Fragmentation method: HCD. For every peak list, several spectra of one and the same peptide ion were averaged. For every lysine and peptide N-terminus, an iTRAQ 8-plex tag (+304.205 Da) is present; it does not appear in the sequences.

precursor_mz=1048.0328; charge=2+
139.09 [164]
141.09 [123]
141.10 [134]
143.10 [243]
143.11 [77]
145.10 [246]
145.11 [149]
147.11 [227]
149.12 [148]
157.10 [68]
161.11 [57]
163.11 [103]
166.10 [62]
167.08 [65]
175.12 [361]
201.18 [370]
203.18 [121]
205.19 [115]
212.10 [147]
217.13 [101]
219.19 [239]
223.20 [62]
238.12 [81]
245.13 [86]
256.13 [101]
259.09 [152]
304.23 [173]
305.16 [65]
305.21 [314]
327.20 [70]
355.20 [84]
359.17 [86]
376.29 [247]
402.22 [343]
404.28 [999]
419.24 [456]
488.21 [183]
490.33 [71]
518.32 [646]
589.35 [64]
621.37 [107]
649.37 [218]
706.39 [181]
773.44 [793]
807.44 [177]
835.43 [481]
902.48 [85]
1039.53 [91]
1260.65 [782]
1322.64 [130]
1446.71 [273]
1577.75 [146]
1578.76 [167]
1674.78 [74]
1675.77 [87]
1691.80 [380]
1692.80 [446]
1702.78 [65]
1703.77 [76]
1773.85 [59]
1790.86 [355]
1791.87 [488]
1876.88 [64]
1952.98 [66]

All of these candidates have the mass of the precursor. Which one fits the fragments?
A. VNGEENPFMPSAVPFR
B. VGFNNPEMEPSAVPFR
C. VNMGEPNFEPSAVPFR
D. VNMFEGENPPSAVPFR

C fits best. b and y ion matches: 10 for A, 11 for B, 15 for C and 12 for D.

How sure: secure
Peak identities:
175.12 y1
212.10 PN internal
217.13 PF-CO internal
238.12 PSA-H2O internal
245.13 PF internal
256.13 PSA internal
305.16 y2-NH3
305.21 tag ion
355.20 PSAV internal
359.17 PNF internal
376.29 a1
402.22 y3-NH3
404.28 b1
419.24 y3
488.21 EPNF internal
490.33 a2
518.32 b2
589.35 y5
621.37 a3
649.37 b3
706.39 b4
773.44 y7
807.44 a5
835.43 b5
902.48 y8
1039.53 precursor-NH3 2+
1260.65 y11
1322.64 b9
1446.71 y13
1577.75 b12
1578.76 b12 isotope
1674.78 y15-NH3
1675.77 y15-NH3 isotope
1691.80 y15
1692.80 y15 isotope